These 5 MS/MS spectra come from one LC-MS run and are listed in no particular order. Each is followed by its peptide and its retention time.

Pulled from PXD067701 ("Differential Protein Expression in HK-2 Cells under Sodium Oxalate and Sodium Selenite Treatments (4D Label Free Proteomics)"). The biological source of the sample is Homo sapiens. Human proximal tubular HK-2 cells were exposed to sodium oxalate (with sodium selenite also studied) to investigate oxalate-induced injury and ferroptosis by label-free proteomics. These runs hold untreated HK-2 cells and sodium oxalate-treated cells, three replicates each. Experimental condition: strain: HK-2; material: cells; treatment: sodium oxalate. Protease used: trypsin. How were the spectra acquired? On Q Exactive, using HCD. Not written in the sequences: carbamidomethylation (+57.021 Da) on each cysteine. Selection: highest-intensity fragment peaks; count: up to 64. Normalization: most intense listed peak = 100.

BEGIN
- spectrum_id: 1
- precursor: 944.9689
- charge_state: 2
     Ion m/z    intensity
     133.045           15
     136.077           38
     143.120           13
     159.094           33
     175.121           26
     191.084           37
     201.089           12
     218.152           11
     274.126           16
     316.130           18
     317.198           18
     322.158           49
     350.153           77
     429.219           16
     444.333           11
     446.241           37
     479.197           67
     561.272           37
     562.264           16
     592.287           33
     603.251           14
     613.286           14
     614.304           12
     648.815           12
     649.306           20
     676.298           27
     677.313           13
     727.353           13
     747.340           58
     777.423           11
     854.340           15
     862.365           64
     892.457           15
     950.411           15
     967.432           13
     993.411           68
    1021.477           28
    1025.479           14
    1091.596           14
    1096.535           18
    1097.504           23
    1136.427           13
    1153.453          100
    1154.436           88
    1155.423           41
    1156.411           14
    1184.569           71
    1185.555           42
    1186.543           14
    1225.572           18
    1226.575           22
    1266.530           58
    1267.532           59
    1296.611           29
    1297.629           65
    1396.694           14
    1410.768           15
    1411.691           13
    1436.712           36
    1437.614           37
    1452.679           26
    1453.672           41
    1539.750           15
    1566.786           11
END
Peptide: YWELIYEDSMDLIAK
Confidence in the match: 0.99
Annotated peaks: 136.077 imm(Y); 159.094 imm(W); 218.152 y2; 322.158 a2; 350.153 b2; 429.219 WEL internal; 479.197 b3; 592.287 b4; 777.423 y7; 892.457 y8; 1021.477 y9; 1184.569 y10; 1297.629 y11; 1539.750 y13
RT: 137.7 min

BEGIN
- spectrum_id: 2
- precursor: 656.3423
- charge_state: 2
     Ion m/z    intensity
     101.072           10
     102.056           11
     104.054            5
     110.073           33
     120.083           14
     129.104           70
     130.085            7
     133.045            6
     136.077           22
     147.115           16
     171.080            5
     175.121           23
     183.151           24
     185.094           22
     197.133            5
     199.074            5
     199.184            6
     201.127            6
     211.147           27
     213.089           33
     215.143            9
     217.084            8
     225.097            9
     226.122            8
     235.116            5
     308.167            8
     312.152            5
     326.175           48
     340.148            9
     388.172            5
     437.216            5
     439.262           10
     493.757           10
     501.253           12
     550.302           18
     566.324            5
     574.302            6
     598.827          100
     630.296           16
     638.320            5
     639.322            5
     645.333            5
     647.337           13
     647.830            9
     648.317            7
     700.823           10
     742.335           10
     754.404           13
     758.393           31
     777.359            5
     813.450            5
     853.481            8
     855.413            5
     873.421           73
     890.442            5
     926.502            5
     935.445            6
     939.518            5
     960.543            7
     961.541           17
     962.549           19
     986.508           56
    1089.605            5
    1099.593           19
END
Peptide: DPLIDKEYYR
Confidence in the match: 0.99
Annotated peaks: 102.056 imm(E); 136.077 imm(Y); 175.121 y1; 183.151 PL-CO internal; 185.094 a2; 211.147 PL internal; 213.089 b2; 308.167 b3-H2O; 326.175 b3; 437.216 y6++; 439.262 b4; 493.757 y7++; 501.253 y3; 550.302 y8++; 598.827 y9++; 630.296 y4; 647.337 p-H2O++; 647.830 p-NH3++; 758.393 y5; 855.413 y6-H2O; 873.421 y6; 986.508 y7; 1099.593 y8
RT: 22.7 min

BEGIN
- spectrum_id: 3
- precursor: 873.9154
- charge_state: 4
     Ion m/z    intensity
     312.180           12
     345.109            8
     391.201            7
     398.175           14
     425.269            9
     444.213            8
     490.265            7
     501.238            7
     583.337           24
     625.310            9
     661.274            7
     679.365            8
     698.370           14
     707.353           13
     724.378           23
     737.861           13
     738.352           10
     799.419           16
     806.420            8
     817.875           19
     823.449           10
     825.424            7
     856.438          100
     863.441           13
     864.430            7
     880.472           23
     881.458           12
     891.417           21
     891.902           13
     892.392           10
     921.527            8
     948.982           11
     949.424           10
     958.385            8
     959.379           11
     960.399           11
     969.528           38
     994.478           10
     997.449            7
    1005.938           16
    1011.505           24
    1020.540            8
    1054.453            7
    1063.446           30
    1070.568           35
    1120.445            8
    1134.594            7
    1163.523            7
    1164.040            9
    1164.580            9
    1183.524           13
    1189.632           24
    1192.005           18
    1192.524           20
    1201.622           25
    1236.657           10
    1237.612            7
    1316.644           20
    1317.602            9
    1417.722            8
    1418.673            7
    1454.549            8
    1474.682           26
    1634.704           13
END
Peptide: YAYLNVVGMVGSIDNDFCGTDMTIGTDSALHR
Confidence in the match: 0.99
Annotated peaks: 312.180 y2; 345.109 DND internal; 391.201 y7-H2O++; 398.175 b3; 425.269 y3; 583.337 y5; 625.310 b5; 698.370 y6; 707.353 b6-NH3; 724.378 b6; 737.861 y14++; 799.419 y7; 806.420 b7-NH3; 817.875 y15++; 823.449 b7; 856.438 y8; 863.441 b8-NH3; 880.472 b8; 891.417 y16++; 969.528 y9; 994.478 b9-NH3; 997.449 y18-NH3++; 1005.938 y18++; 1011.505 b9; 1054.453 y19-H2O++; 1063.446 y19++; 1070.568 y10; 1163.523 y21++; 1183.524 y22-NH3++; 1192.005 y22++; 1201.622 y11; 1237.612 b12-NH3; 1316.644 y12; 1474.682 y14; 1634.704 y15
RT: 138.4 min

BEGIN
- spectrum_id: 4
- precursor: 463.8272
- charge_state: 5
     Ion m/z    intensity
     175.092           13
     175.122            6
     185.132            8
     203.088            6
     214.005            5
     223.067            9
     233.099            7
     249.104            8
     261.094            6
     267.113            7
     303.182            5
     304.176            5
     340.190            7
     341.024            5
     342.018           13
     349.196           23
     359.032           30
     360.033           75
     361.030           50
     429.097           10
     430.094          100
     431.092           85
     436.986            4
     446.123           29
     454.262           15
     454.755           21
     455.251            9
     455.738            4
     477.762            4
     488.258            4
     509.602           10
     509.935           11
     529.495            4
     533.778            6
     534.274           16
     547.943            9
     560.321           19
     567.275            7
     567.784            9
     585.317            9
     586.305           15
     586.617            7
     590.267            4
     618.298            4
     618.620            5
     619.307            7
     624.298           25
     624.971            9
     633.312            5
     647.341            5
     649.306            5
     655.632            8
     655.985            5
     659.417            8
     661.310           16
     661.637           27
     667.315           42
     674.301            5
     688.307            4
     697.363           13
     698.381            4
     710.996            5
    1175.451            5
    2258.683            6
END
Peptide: IAMENDDGRTEEEKHSAVQR
Confidence in the match: 0.99
Annotated peaks: 175.122 y1; 185.132 b2; 303.182 y2; 340.190 y6-H2O++; 349.196 y6++; 477.762 y8++; 509.602 y13+++; 509.935 y13+++ isotope; 533.778 y9-NH3++; 547.943 y14+++; 560.321 y5; 624.298 y16+++; 667.315 y17+++; 674.301 b6; 710.996 y18+++
RT: 14.5 min

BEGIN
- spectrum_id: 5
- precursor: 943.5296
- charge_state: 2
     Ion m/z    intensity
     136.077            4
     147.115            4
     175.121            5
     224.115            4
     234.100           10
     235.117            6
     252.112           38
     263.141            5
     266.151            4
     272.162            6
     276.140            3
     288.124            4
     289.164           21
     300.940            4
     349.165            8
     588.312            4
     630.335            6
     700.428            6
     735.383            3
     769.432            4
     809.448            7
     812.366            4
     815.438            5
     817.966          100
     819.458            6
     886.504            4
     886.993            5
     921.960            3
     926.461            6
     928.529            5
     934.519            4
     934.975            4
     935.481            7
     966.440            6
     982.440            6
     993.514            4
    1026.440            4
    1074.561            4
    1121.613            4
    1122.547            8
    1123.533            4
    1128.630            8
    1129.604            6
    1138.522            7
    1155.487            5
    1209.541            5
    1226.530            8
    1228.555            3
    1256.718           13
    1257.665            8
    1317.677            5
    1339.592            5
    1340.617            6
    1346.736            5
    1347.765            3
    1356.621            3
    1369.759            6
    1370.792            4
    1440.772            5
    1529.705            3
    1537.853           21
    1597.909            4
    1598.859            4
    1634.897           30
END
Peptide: GGHPPAIQSLINLLADNR
Confidence in the match: 0.99
Annotated peaks: 175.121 y1; 224.115 a3; 234.100 b3-H2O; 252.112 b3; 266.151 PPA internal; 289.164 y2; 349.165 b4; 588.312 y5; 630.335 b7; 769.432 y14++; 809.448 y15-NH3++; 815.438 y7; 817.966 y15++; 886.504 y16++; 928.529 y8; 934.519 p-H2O++; 1128.630 y10; 1256.718 y11; 1369.759 y12; 1537.853 y14; 1634.897 y15
RT: 126.9 min